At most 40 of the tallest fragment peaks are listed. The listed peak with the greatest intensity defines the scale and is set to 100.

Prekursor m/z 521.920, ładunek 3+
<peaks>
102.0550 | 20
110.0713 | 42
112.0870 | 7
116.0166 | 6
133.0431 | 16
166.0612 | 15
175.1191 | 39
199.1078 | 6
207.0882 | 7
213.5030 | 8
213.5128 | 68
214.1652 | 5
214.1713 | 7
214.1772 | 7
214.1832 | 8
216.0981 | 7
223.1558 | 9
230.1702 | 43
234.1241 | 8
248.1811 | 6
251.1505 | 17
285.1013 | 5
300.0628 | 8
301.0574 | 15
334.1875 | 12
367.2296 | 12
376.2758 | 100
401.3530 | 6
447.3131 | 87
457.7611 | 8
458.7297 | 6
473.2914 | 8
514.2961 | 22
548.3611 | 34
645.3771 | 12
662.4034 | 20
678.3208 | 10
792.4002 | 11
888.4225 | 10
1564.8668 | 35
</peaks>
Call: IHM[+15.9949]GSC[+57.0215]AENTAK[+229.1629] (highly likely)
PTMs: oxidation on M3, carbamidomethylation on C6 and a TMT 6/10/11-plex tag on K12
Matched intensity: 55%
Bond coverage: 5 of 11
Protein's organism: Homo sapiens
Fragment ions:
| m/z | ion |
|---|---|
| 376.2758 | y1 |
| 447.3131 | y2 |
| 230.1702 | cleaved tag |
| 110.0713 | immonium H |
| 548.3611 | y3 |
| 102.0550 | immonium E |
| 662.4034 | y4 |
| 251.1505 | b2 |
| 133.0431 | immonium C(cam) |
| 645.3771 | y4-NH3 |
| 334.1875 | b3-CH4SO |
| 223.1558 | a2 |
| 216.0981 | NT internal |
| 285.1013 | HM[+15.9949] internal |

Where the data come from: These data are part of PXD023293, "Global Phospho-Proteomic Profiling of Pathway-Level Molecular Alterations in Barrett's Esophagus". The sample derives from Homo sapiens. The sample: material: esophageal biopsy; multiplexed: Barrett's esophagus, paired adjacent normal and non-Barrett's control biopsies. Digestion enzyme: trypsin. Mass spectrometer used: Q Exactive HF-X. Fragment peaks have been charge-reduced to 1+ wherever their charge could be determined.